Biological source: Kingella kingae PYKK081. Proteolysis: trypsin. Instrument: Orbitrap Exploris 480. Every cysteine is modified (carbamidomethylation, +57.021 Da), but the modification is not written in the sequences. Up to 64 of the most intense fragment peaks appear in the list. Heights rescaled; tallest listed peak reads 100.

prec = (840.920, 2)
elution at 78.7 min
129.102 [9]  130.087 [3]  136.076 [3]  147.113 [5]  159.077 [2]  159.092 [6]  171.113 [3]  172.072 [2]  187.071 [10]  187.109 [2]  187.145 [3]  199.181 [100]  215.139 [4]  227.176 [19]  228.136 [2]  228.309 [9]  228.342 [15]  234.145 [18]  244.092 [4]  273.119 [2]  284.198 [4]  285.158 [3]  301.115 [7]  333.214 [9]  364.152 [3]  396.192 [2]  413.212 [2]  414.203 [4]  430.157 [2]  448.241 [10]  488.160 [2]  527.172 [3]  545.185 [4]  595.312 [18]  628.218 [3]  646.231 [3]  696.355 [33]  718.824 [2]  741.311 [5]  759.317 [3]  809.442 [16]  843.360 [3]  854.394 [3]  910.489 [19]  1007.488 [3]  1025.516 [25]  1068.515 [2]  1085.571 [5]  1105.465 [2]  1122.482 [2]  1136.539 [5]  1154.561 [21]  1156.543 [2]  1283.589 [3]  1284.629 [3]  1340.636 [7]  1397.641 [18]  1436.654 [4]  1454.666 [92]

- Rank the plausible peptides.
  LIGGGEEDTLTFDVSK
Confidence: secure, 99%

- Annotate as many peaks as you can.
  * 147.113 = y1
* 234.145 = y2
* 333.214 = y3
* 448.241 = y4
* 595.312 = y5
* 696.355 = y6
* 809.442 = y7
* 910.489 = y8
* 1025.516 = y9
* 1154.561 = y10
* 1397.641 = y13
* 1454.666 = y14
* 227.176 = b2
* 284.198 = b3
* 129.102 = y1-H2O
* 130.087 = y1-NH3
* 1136.539 = y10-H2O
* 1436.654 = y14-H2O
* 854.394 = b9-H2O
* 1068.515 = b11-H2O
* 199.181 = a2
* 159.077 = int. GE-CO
* 171.113 = int. IG
* 172.072 = int. GGG
* 187.071 = int. GE
* 187.109 = int. VS
* 187.145 = int. TL-CO
* 215.139 = int. TL
* 228.136 = int. IGG
* 244.092 = int. GGE
* 285.158 = int. IGGG
* 301.115 = int. GGGE
* 364.152 = int. TFD